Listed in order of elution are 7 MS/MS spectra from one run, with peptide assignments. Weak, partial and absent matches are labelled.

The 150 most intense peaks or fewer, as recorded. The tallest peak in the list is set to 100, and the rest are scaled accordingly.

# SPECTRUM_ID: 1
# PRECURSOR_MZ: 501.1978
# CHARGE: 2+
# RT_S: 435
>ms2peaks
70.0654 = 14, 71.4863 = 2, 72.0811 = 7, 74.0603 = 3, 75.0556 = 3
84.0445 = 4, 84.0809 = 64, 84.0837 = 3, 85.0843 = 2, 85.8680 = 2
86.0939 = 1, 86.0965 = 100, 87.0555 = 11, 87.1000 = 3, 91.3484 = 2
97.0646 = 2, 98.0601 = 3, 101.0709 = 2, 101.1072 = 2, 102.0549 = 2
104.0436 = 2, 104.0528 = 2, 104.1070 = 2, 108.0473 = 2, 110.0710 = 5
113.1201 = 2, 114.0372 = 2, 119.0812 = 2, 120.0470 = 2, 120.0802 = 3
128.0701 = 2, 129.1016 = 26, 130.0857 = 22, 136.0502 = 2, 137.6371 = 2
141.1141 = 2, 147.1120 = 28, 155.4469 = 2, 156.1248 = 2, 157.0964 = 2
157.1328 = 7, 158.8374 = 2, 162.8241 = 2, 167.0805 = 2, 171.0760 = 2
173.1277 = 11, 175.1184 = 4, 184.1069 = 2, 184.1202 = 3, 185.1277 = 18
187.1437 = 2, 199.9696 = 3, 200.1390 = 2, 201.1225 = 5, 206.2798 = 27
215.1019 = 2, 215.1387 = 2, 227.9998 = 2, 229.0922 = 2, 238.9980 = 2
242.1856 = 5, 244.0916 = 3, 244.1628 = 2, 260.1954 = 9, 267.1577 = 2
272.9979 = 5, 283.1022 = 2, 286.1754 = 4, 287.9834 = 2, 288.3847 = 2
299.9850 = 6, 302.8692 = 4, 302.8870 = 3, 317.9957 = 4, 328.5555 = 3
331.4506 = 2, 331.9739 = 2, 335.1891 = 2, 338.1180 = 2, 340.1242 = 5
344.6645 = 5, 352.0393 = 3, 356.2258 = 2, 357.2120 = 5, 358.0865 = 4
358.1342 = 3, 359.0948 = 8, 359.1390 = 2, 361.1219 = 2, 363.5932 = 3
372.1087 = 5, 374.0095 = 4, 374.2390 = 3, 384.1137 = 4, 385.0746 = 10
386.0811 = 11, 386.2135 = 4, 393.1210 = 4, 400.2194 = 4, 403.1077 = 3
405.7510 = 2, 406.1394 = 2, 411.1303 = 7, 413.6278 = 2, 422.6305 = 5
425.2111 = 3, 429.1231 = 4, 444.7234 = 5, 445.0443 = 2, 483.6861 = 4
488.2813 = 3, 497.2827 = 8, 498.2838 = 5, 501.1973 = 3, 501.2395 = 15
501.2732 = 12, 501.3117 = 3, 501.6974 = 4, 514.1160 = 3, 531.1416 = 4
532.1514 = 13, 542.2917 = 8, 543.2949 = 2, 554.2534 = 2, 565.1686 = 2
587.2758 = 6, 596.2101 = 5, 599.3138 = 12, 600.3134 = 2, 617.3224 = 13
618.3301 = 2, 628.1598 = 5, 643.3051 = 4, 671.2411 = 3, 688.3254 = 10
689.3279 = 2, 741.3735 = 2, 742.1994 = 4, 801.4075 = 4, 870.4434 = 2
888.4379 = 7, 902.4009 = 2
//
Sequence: LAM[Oxidation]ENNIK and an iron(III) ion in place of three protons (+52.911 Da), position not fixed by the fragments (prob. 0.90)
Protein: Lipoamide acyltransferase component of branched-chain alpha-keto acid dehydrogenase complex, mitochondrial (Dbt, P53395) | Neutral mass: 1000.381 Da
Peaks accounted for: 84.0809 immonium K-NH3, 85.0843 immonium K-NH3 isotope, 86.0965 immonium L/I, 87.0555 immonium N, 87.1000 immonium L/I isotope, 101.1072 immonium K, 104.0528 immonium M, 129.1016 y1-H2O, 130.0857 y1-NH3, 147.1120 y1, 157.1328 a2, 185.1277 b2, 242.1856 y2-H2O, 260.1954 y2, 356.2258 y3-H2O, 357.2120 y3-NH3, 374.2390 y3, 488.2813 y4, 501.1973 p++, 514.1160 b4, 628.1598 b5, 742.1994 b6

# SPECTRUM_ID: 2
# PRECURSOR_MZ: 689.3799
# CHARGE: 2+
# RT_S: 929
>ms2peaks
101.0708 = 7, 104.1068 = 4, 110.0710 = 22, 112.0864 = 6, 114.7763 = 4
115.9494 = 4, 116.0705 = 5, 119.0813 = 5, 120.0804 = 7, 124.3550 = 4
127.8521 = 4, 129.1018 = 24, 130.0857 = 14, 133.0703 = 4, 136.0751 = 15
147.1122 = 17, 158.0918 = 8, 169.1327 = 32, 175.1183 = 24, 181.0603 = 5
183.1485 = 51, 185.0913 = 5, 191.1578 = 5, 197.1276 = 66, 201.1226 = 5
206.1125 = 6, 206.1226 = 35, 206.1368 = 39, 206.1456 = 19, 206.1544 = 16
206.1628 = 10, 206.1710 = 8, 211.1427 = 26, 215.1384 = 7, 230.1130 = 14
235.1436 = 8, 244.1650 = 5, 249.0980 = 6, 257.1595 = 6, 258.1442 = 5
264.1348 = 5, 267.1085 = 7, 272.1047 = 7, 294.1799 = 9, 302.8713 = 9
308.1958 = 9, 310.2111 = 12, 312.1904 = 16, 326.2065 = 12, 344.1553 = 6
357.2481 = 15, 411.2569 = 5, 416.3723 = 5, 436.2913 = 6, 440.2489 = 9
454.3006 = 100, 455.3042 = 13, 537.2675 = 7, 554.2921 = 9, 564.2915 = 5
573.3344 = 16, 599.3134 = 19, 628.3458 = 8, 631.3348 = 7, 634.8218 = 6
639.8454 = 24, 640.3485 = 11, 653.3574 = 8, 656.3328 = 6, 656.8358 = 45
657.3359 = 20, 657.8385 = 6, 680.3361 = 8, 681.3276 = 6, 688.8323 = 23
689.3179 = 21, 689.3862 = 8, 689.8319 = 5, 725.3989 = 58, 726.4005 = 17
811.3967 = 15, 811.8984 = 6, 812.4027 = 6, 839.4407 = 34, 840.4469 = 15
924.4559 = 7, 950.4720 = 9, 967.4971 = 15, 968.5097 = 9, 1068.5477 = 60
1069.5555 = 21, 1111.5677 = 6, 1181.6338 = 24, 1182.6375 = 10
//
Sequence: VPITQNPC[Propionamide]PPLK (prob. 0.90)
Elemental formula: C62H104N16O17S | Mass error: -2.4 ppm | Cleavages seen: 10 of 11 | Neutral mass: 1376.745 Da | Residues whose order the peaks leave open: P10-L11
Peaks accounted for: 101.0708 immonium Q, 129.1018 y1-H2O, 130.0857 y1-NH3, 147.1122 y1, 169.1327 a2, 183.1485 internal PI-CO, 197.1276 b2, 211.1427 internal PI, 215.1384 internal IT, 230.1130 internal TQ, 272.1047 internal PC[Propionamide], 294.1799 internal PIT-H2O, 308.1958 internal PPL, 310.2111 b3, 312.1904 internal PIT, 344.1553 internal TQN, 357.2481 y3, 411.2569 b4, 436.2913 y4-H2O, 440.2489 internal PITQ, 454.3006 y4, 455.3042 y4 isotope, 554.2921 internal PITQN, 628.3458 y5, 631.3348 y11-NH3++, 639.8454 y11++, 640.3485 y11++ isotope, 653.3574 b6, 725.3989 y6, 726.4005 y6 isotope, 839.4407 y7, 840.4469 y7 isotope, 924.4559 b8, 950.4720 y8-NH3, 967.4971 y8, 1068.5477 y9, 1069.5555 y9 isotope, 1181.6338 y10, 1182.6375 y10 isotope

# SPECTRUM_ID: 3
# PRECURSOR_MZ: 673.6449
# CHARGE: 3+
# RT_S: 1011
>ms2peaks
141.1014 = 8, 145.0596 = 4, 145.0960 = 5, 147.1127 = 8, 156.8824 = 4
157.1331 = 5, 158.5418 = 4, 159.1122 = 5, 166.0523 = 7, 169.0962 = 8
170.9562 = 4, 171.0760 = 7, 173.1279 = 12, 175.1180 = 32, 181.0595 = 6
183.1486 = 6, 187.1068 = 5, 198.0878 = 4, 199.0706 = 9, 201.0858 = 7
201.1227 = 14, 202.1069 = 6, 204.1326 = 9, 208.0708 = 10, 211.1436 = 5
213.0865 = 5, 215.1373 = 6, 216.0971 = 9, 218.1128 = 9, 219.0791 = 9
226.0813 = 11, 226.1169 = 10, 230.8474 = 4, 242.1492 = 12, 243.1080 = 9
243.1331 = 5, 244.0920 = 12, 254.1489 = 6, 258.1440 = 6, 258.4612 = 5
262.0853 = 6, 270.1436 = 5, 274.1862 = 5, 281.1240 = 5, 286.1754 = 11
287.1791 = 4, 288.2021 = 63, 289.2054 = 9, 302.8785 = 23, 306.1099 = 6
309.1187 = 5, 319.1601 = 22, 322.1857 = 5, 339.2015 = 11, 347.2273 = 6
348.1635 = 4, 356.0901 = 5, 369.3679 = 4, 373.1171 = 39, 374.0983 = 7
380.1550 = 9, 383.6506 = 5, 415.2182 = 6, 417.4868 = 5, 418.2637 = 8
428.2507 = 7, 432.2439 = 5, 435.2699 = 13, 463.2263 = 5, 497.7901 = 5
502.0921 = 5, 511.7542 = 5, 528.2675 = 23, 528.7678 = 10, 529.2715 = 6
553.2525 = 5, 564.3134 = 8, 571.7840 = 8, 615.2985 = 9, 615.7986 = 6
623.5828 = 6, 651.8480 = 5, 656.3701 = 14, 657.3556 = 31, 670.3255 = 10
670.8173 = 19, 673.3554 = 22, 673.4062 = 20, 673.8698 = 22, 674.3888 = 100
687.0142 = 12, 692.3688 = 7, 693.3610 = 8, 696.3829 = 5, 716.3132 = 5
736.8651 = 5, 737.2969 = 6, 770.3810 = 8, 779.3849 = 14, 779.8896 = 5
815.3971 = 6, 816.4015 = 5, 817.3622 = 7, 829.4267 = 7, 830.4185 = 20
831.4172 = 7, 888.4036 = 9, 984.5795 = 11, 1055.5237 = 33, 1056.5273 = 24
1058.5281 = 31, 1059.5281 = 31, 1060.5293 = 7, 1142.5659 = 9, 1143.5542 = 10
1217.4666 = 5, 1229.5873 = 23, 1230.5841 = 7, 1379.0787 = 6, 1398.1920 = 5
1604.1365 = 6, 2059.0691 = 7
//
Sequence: ENM[Oxidation]ASLQSSPQ[Deamidated]HQELFR (prob. 0.85); ENM[Oxidation]ASLQSSPQHQ[Deamidated]ELFR (prob. 0.10)
Too few site-determining ions to place the modification firmly.
Elemental formula: C84H131N25O31S | Mass error: -1.7 ppm | Cleavages seen: 11 of 16 | Protein: Very long-chain specific acyl-CoA dehydrogenase, mitochondrial (Acadvl, P50544) | Neutral mass: 2017.913 Da | Residues whose order the peaks leave open: E1-N2, M3-A4, S5-Q7, P10-Q11
Peaks accounted for under the best match: 175.1180 y1, 216.0971 a2, 226.0813 b2-H2O, 244.0920 b2, 306.1099 internal M[Oxidation]AS, 322.1857 y2, 373.1171 b3-H2O, 374.0983 b3-NH3, 415.2182 y6++, 435.2699 y3, 528.2675 y8++, 528.7678 y8++ isotope, 529.2715 y8++ 2nd isotope, 564.3134 y4, 571.7840 y9++, 615.2985 y10++, 615.7986 y10++ isotope, 670.3255 y11-H2O++, 670.8173 y11-NH3++, 692.3688 y5, 770.3810 y13-H2O++, 779.3849 y13++, 779.8896 y13++ isotope, 829.4267 y6, 1055.5237 y8, 1056.5273 y8 isotope, 1142.5659 y9, 1229.5873 y10, 1230.5841 y10 isotope

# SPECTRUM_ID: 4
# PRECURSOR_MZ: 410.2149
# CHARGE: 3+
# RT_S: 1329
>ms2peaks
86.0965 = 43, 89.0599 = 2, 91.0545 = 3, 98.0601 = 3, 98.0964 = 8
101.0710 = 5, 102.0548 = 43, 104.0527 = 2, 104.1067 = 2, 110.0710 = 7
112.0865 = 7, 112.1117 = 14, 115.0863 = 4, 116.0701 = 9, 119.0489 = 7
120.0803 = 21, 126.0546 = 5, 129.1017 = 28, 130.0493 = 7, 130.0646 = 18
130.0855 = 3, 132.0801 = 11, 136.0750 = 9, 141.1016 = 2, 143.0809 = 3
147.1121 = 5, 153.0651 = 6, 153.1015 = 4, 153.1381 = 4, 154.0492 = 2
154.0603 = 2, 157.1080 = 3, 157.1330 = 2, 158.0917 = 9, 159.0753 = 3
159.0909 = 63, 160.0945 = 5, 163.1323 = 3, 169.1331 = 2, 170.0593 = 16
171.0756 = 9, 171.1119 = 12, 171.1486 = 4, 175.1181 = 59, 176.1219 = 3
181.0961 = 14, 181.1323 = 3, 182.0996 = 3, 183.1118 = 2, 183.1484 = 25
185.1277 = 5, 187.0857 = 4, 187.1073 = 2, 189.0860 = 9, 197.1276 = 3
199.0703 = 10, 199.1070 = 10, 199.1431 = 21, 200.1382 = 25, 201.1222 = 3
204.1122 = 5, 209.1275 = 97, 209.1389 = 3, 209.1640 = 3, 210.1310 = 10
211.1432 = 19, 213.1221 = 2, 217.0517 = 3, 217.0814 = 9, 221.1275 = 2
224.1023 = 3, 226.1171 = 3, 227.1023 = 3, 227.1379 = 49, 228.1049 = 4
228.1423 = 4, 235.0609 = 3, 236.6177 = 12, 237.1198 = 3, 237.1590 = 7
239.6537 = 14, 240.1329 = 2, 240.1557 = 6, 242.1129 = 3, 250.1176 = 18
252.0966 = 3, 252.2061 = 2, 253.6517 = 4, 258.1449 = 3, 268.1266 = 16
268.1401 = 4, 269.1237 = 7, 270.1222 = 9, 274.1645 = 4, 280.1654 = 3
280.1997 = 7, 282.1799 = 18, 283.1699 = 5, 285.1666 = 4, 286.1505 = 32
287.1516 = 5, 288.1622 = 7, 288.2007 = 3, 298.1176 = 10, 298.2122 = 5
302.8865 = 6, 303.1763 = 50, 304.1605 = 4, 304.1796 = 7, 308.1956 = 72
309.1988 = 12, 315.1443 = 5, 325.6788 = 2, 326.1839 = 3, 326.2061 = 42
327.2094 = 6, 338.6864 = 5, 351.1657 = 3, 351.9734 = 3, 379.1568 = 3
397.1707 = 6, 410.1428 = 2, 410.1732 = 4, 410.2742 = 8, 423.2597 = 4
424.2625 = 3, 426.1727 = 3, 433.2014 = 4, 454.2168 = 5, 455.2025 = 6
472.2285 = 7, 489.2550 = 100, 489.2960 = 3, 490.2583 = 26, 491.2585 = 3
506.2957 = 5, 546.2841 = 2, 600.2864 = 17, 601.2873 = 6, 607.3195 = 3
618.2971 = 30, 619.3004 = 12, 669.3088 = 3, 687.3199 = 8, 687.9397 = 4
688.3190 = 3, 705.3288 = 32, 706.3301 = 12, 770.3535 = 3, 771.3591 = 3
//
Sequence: [Delta:H(2)C(2)]-LSVPTSEWQR (prob. 0.90)
Mass error: -1.6 ppm | Cleavages seen: 8 of 9 | Neutral mass: 1227.623 Da | Residues whose order the peaks leave open: L1-S2
Peaks accounted for: 86.0965 immonium L/I, 101.0710 immonium Q, 102.0548 immonium E, 112.0865 immonium R-NH3, 112.1117 a1, 157.1080 y1-H2O, 158.0917 y1-NH3, 159.0909 immonium W, 160.0945 immonium W isotope, 169.1331 internal VP-CO, 171.0756 internal TS-H2O, 171.1119 internal PT-CO, 175.1181 y1, 176.1219 y1 isotope, 181.0961 internal PT-H2O, 182.0996 internal PT-H2O isotope, 187.1073 internal SV, 189.0860 internal TS, 197.1276 internal VP, 199.0703 internal SE-H2O, 199.1070 internal PT, 199.1431 a2, 209.1275 b2-H2O, 210.1310 b2-H2O isotope, 217.0814 internal SE, 227.1379 b2, 228.1423 b2 isotope, 236.6177 y3-NH3++, 237.1198 y3-NH3++ isotope, 285.1666 y2-H2O, 286.1505 y2-NH3, 287.1516 internal WQ-CO, 298.2122 a3, 303.1763 y2, 304.1796 y2 isotope, 308.1956 b3-H2O, 309.1988 b3-H2O isotope, 315.1443 internal WQ, 326.2061 b3, 327.2094 b3 isotope, 423.2597 b4, 472.2285 y3-NH3, 489.2550 y3, 490.2583 y3 isotope, 491.2585 y3 2nd isotope, 506.2957 b5-H2O, 600.2864 y4-H2O, 601.2873 y4-H2O isotope, 618.2971 y4, 619.3004 y4 isotope, 687.3199 y5-H2O, 688.3190 y5-H2O isotope, 705.3288 y5, 706.3301 y5 isotope

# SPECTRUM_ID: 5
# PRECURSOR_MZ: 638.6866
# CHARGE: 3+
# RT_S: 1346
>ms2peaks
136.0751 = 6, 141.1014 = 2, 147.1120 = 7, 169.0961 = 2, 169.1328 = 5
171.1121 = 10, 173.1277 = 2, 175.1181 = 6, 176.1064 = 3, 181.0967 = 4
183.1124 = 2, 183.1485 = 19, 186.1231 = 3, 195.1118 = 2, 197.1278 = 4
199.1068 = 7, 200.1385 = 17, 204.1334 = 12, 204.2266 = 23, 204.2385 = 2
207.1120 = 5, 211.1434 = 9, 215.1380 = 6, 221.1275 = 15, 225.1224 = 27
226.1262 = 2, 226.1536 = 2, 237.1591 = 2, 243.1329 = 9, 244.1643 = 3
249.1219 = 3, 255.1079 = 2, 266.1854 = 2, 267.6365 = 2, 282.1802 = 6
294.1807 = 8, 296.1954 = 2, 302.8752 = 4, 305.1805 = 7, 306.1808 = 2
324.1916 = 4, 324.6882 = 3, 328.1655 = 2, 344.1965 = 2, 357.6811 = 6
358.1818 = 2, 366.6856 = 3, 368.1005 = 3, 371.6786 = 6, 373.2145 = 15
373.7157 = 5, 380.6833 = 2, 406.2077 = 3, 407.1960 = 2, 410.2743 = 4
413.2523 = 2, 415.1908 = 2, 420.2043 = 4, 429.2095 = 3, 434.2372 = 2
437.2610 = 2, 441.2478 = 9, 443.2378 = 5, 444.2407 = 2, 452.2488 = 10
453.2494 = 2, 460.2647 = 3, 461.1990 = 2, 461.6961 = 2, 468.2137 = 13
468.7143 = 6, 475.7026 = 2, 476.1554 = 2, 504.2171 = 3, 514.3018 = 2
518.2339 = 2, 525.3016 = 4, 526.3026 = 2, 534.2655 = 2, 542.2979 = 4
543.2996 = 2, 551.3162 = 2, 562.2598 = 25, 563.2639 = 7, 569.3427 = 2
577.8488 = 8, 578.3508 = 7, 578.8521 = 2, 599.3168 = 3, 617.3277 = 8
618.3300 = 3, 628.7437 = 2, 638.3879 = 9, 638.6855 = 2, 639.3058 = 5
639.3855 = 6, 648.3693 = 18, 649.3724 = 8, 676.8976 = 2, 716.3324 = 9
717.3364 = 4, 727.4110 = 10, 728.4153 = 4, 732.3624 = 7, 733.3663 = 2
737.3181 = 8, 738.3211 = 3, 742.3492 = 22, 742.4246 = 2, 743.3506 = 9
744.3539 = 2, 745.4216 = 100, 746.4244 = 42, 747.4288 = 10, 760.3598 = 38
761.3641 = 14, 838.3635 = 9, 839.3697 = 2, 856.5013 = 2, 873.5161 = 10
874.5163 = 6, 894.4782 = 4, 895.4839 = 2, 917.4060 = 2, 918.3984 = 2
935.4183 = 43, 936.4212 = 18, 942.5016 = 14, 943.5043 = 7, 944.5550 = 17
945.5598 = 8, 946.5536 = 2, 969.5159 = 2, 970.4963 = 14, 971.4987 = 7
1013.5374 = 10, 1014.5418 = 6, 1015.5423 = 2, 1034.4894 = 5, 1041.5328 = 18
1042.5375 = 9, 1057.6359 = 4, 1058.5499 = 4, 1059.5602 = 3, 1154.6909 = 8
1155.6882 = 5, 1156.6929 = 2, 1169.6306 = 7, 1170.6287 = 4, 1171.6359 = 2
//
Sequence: [Acetyl]-DRTFPTPIAKPPVFTGK (prob. 0.35)
Neutral mass: 1913.038 Da
Peaks accounted for: 147.1120 y1, 169.1328 internal PV-CO, 171.1121 internal PT-CO, 181.0967 internal PT-H2O, 183.1485 internal PI-CO, 186.1231 y2-H2O, 195.1118 internal PP, 197.1278 internal PV, 199.1068 internal PT, 200.1385 internal AK, 204.1334 y2, 211.1434 internal PI, 221.1275 internal TF-CO, 226.1536 internal KP, 249.1219 internal TF, 282.1802 internal PIA, 294.1807 internal PPV, 305.1805 y3, 306.1808 y3 isotope, 324.6882 y6++, 344.1965 internal PVF, 371.6786 b6-H2O++, 373.2145 y7++, 373.7157 y7++ isotope, 380.6833 b6++, 410.2743 internal PIAK, 415.1908 b3, 420.2043 b7-H2O++, 429.2095 b7++, 434.2372 y4-H2O, 437.2610 y8++, 441.2478 internal PPVF, 452.2488 y4, 453.2494 y4 isotope, 534.2655 a4, 542.2979 internal PPVFT, 543.2996 internal PPVFT isotope, 551.3162 y5, 562.2598 b4, 563.2639 b4 isotope, 577.8488 y11++, 578.3508 y11++ isotope, 578.8521 y11++ 2nd isotope, 599.3168 internal PPVFTG, 638.6855 p+++, 648.3693 y6, 649.3724 y6 isotope, 676.8976 y13++, 727.4110 y7-H2O, 728.4153 y7-H2O isotope, 732.3624 a6, 733.3663 a6 isotope, 742.3492 b6-H2O, 743.3506 b6-H2O isotope, 744.3539 b6-H2O 2nd isotope, 745.4216 y7, 746.4244 y7 isotope, 747.4288 y7 2nd isotope, 760.3598 b6, 761.3641 b6 isotope, 873.5161 y8, 874.5163 y8 isotope, 942.5016 a8, 943.5043 a8 isotope, 944.5550 y9, 945.5598 y9 isotope, 970.4963 b8, 971.4987 b8 isotope, 1013.5374 a9, 1014.5418 a9 isotope, 1015.5423 a9 2nd isotope, 1041.5328 b9, 1042.5375 b9 isotope, 1057.6359 y10, 1154.6909 y11, 1155.6882 y11 isotope, 1156.6929 y11 2nd isotope, 1169.6306 b10, 1170.6287 b10 isotope, 1171.6359 b10 2nd isotope

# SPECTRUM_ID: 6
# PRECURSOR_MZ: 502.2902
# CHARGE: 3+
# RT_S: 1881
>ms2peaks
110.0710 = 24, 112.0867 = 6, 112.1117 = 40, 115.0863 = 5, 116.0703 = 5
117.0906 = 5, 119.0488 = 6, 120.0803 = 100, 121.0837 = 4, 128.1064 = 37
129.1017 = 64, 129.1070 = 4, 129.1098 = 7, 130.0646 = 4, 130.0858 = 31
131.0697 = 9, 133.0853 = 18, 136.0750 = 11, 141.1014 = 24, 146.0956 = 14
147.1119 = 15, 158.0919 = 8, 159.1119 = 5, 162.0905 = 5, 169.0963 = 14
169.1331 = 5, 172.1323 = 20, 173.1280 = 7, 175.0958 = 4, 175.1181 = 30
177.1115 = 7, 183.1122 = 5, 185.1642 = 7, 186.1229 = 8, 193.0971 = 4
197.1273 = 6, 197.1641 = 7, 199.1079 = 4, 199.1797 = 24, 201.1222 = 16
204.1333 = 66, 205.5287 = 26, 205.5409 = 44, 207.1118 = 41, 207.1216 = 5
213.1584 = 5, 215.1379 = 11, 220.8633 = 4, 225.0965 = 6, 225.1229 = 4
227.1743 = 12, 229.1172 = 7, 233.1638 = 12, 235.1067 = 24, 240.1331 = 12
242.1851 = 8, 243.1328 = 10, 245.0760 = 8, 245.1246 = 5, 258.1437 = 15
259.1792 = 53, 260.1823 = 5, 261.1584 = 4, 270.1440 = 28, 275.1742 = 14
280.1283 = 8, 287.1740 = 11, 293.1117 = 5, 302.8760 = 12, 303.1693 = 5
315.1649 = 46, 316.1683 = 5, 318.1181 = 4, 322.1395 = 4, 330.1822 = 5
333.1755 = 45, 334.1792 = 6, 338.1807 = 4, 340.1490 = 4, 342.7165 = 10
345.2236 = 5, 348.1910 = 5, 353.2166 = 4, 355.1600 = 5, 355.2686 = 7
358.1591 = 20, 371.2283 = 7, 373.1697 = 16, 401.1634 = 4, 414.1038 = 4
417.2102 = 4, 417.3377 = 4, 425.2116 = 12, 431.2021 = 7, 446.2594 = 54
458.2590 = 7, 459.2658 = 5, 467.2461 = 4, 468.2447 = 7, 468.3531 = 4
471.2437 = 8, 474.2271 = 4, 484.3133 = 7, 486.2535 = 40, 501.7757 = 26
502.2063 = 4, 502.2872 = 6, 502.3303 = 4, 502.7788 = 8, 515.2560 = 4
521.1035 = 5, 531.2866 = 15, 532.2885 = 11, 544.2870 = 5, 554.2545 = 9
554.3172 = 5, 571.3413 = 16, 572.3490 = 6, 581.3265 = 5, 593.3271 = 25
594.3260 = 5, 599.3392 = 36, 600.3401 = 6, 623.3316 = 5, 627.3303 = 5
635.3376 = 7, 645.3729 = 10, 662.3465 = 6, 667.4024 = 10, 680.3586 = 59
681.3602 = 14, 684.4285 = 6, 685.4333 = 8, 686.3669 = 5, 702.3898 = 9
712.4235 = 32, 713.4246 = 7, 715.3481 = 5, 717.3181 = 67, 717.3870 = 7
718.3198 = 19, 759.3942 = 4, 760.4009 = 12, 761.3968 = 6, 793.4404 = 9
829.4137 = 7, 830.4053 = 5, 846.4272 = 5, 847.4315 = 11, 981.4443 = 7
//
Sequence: ILKEDILSFLE[Carbamidomethyl]K (prob. 0.70)
Neutral mass: 1503.849 Da
Peaks accounted for: 120.0803 immonium F, 121.0837 immonium F isotope, 129.1017 y1-H2O, 130.0858 y1-NH3, 147.1119 y1, 169.1331 b3-H2O++, 199.1797 a2, 227.1743 b2, 315.1649 y2-H2O, 316.1683 y2-H2O isotope, 330.1822 internal LSF-H2O, 333.1755 y2, 334.1792 y2 isotope, 340.1490 internal EDI-H2O, 348.1910 internal LSF, 353.2166 internal LKE-H2O, 355.1600 internal KED-H2O, 355.2686 b3, 358.1591 internal EDI, 371.2283 internal LKE, 373.1697 internal KED, 446.2594 y3, 471.2437 internal EDIL, 484.3133 b4, 486.2535 internal LKED, 502.2872 p+++, 571.3413 a5, 572.3490 a5 isotope, 581.3265 b5-H2O, 593.3271 y4, 594.3260 y4 isotope, 599.3392 b5, 600.3401 b5 isotope, 662.3465 y5-H2O, 680.3586 y5, 681.3602 y5 isotope, 684.4285 a6, 712.4235 b6, 713.4246 b6 isotope, 793.4404 y6

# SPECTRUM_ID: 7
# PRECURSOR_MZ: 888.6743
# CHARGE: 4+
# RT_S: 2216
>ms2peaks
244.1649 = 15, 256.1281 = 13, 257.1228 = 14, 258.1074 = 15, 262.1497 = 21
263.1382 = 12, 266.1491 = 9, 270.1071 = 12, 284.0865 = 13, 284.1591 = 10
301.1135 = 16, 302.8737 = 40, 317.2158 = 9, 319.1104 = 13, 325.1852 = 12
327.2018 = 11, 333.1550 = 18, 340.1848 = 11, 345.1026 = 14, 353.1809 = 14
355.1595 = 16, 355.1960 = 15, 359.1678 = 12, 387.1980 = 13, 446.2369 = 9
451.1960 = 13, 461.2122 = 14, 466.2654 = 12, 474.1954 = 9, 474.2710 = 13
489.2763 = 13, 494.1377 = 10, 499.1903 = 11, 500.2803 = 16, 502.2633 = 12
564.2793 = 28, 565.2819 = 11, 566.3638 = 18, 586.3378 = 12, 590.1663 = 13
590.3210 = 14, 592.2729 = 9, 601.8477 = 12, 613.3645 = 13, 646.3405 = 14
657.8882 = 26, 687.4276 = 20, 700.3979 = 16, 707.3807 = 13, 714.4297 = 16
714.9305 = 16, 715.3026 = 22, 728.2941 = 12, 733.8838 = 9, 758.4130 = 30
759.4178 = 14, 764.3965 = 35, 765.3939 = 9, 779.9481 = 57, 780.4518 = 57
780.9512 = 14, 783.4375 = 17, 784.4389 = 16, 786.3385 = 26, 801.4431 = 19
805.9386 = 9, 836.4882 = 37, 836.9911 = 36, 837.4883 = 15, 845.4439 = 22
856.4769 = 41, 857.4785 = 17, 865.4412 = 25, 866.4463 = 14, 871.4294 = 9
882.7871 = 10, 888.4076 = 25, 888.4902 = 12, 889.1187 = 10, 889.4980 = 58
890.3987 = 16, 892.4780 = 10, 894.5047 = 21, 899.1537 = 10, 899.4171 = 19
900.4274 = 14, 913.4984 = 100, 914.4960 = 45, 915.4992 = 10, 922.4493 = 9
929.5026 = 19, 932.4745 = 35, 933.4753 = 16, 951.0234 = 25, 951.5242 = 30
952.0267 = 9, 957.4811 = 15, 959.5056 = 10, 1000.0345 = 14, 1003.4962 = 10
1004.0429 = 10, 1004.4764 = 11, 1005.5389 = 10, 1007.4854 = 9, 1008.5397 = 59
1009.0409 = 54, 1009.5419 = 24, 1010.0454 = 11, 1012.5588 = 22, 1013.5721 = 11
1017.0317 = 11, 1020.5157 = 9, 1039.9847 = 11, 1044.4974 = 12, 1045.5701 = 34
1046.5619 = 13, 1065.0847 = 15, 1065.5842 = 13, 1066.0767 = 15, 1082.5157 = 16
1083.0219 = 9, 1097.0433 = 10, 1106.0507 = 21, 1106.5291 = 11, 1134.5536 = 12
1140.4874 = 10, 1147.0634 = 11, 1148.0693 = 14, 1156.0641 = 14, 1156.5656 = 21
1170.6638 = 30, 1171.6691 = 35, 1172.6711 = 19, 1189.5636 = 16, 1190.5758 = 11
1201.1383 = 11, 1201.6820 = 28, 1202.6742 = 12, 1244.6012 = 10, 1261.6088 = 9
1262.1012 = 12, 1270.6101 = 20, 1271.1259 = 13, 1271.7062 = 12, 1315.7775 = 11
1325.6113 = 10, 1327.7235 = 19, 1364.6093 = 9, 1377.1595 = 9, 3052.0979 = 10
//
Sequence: KLSDQC[Carbamidomethyl]TGLQ[Deamidated]GFLVFHSFGGGTGSGFTSLLM[Oxidation]ER (prob. 0.30); KLSDQ[Deamidated]C[Carbamidomethyl]TGLQGFLVFHSFGGGTGSGFTSLLM[Oxidation]ER (prob. 0.25)
Too few site-determining ions to place the modification firmly.
Neutral mass: 3550.668 Da
Peaks accounted for under the best match: 387.1980 y3-CH4SO, 451.1960 y3, 500.2803 y4-CH4SO, 564.2793 y4, 565.2819 y4 isotope, 613.3645 y5-CH4SO, 700.3979 y6-CH4SO, 715.3026 b6-NH3, 764.3965 y6, 765.3939 y6 isotope, 801.4431 y7-CH4SO, 865.4412 y7, 866.4463 y7 isotope, 890.3987 b8, 1003.4962 b9, 1005.5389 y9-CH4SO, 1082.5157 b20-NH3++, 1083.0219 b20-NH3++ isotope, 1156.5656 y10, 1189.5636 b11, 1190.5758 b11 isotope, 1270.6101 b25++

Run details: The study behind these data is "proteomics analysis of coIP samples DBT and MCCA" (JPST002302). The sample under study is from Mus musculus. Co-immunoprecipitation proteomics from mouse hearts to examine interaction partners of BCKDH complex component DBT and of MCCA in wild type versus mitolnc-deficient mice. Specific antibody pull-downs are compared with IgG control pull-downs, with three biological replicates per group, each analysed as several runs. Sample conditions: treatment: anti-DBT antibody pull-down. Peptides were produced with trypsin as the protease. Note that the data were acquired on Q Exactive with HCD fragmentation.